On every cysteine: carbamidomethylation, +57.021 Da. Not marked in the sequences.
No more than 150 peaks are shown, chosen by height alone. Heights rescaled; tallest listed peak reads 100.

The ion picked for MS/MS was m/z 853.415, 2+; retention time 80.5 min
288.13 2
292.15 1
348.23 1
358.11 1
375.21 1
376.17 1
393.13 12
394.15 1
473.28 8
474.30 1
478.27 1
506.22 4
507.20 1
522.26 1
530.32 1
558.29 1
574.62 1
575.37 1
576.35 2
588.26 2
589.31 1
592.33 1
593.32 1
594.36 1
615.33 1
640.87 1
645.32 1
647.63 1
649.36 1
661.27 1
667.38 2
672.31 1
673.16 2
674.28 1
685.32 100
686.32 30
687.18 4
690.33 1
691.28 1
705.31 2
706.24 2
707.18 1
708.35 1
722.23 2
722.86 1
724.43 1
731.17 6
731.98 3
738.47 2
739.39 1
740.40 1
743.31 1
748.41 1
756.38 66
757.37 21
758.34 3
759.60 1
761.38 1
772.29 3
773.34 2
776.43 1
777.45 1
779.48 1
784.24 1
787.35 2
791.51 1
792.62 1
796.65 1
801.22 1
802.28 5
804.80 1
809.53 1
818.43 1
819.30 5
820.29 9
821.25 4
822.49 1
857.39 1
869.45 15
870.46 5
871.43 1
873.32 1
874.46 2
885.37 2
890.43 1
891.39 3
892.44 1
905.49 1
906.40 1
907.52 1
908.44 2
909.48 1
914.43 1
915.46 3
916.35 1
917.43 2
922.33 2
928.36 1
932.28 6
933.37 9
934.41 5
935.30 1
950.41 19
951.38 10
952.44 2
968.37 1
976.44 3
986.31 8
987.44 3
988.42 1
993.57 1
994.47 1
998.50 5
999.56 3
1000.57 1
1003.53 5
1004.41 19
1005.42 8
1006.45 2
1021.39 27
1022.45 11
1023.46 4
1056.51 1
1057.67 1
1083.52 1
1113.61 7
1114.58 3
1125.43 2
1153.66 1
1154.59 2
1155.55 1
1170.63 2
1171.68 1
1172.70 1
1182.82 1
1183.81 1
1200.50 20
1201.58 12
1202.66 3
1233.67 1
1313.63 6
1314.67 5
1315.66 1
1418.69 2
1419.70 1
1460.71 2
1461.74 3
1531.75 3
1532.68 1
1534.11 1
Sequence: NMFISDEIAPDGQLR
Est. probability: 0.99
Could also be: none
Modifications: none
Elemental formula: C73H116N20O25S
Calculated mass: 1704.8141 Da
Share of listed intensity explained: 73%
Bonds covered: 12 of 14
From protein: Prolipoprotein diacylglyceryl transferase (lgt, Q601C0)
Species: Mesomycoplasma hyopneumoniae
Stretches of unproven order: N1-M2, G12-Q13
Annotated peaks:
y(6)	685.32
y(7)	756.38
y(6) 13C	686.32
b(9)	1021.39
y(7) 13C	757.37
y(11)	1200.50
b(8)	950.41
b(9)-NH3	1004.41
y(8)	869.45
b(3)	393.13
y(11) 13C	1201.58
b(9) 13C	1022.45
b(8) 13C	951.38
b(8)-NH3	933.37
b(7)-NH3	820.29
b(9)-NH3 13C	1005.42
y(4)	473.28
y(10)	1113.61
y(12)	1313.63
y(8) 13C	870.46
y(12) 13C	1314.67
y(9)	998.50
b(9)-H2O	1003.53
b(7)-H2O	819.30
b(8)-NH3 13C	934.41
b(7)-NH3 13C	821.25
b(4)	506.22
b(14)	1531.75
y(9) 13C	999.56
y(10) 13C	1114.58
y(13) 13C	1461.74
y(13)	1460.71
y(2)	288.13
y(5)	588.26
y(4) 13C	474.30
b(3) 13C	394.15
b(14) 13C	1532.68
y(5) 13C	589.31
b(4) 13C	507.20

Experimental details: The study covers Mesomycoplasma hyopneumoniae 232 and Mycoplasma feriruminatoris. The sample: strain: 232; material: cells; medium: Hayflick medium without glucose with 0.5% sodium pyruvate; time: 48 h growth. The digestion used trypsin. Fragment spectra were generated by CID and measured on LTQ Orbitrap Velos. Fragment m/z values are accurate only to about 0.5.